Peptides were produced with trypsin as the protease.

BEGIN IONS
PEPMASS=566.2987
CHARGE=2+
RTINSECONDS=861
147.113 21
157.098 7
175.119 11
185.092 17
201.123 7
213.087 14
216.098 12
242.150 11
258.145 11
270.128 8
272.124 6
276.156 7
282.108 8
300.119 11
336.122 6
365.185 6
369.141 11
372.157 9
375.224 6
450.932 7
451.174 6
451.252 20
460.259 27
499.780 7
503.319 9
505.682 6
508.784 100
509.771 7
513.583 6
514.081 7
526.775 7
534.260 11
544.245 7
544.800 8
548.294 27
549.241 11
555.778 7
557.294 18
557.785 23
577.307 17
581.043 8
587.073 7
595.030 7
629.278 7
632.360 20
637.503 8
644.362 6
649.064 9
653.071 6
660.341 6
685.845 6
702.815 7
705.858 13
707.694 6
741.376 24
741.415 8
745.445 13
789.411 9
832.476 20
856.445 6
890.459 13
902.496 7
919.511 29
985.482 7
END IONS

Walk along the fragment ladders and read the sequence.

The 2+ precursor ion, m/z 566.2987, has neutral mass 1130.583 Da.

y fragments, read from the C-terminus, starting with one water and one proton (19.018):
y1 147.113: +128.095 = K
y2 276.156: +129.043 = E
y3 375.224: +99.068 = V
y4 503.319: +128.095 = K
y5 632.360: +129.041 = E
y6 745.445: +113.085 = L/I
y7 832.476: +87.031 = S
y8 919.511: +87.035 = S
Intact peptide (MH+) less the final y ion: 212.08 = possibly D + P

b series, read from the N-terminus, beginning at a proton (1.007):
b2 213.087: +212.080 = possibly D + P
b3 300.119: +87.032 = S
b(n) 629.278: +329.159 = residues not identified by this step
b(n) 856.445: +227.167 = possibly K + V
b(n) 985.482: +129.037 = E
Last b ion to MH+ minus water: 128.10 = K

From these steps alone: [gap 212.080]SSLEKVEK. Read L as L or I.

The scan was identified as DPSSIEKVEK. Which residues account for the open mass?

212.080 Da is DP, whose residues add up to 212.080.
Calculated mass 1130.582 Da; observed 1130.583 Da.

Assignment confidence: 0.99
Peak annotations:
  147.113 y1
  185.092 a2
  201.123 SI internal
  213.087 b2
  258.145 y2-H2O
  272.124 a3
  276.156 y2
  282.108 b3-H2O
  300.119 b3
  369.141 b4-H2O
  375.224 y3
  451.252 y8-H2O++
  460.259 y8++
  499.780 y9-H2O++
  503.319 y4
  508.784 y9++
  557.294 precursor-H2O++
  557.785 precursor-NH3++
  629.278 b6
  632.360 y5
  745.445 y6
  832.476 y7
  856.445 b8
  919.511 y8
  985.482 b9